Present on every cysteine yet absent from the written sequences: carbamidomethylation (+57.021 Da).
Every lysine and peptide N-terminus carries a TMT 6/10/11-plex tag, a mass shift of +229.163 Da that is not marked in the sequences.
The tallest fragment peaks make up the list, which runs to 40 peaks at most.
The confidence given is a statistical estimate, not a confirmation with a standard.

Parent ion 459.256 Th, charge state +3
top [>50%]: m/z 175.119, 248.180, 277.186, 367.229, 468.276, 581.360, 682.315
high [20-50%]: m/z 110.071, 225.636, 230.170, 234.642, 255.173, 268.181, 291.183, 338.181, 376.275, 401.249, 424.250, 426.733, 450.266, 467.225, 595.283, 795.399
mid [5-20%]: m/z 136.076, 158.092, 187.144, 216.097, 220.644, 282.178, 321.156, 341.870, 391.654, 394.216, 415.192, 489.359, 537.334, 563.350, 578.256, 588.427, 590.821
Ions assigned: 175.119 y1; 338.181 y2; 467.225 y3; 595.283 y4; 682.315 y5; 795.399 y6; 367.229 b1; 468.276 b2; 234.642 b2^2; 581.360 b3; 291.183 b3^2; 158.092 y1-NH3; 321.156 y2-NH3; 578.256 y4-NH3; 450.266 b2-H2O; 225.636 b2-H2O^2; 563.350 b3-H2O; 282.178 b3-H2O^2; 216.097 int(SQ); 110.071 imm. H; 136.076 imm. Y; 230.170 tag ion
Top candidate: HTLLSQEYR [99%]
Formula: C58[13C]4H99N16[15N]O18
Calculated monoisotopic mass: 1374.7459 Da
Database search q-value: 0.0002
Order taken from the database: none

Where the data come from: The specimen is from Oceanidesulfovibrio marinus. The protein sample was treated with trypsin for digestion. Fragment spectra were generated by HCD and measured on Q Exactive Plus.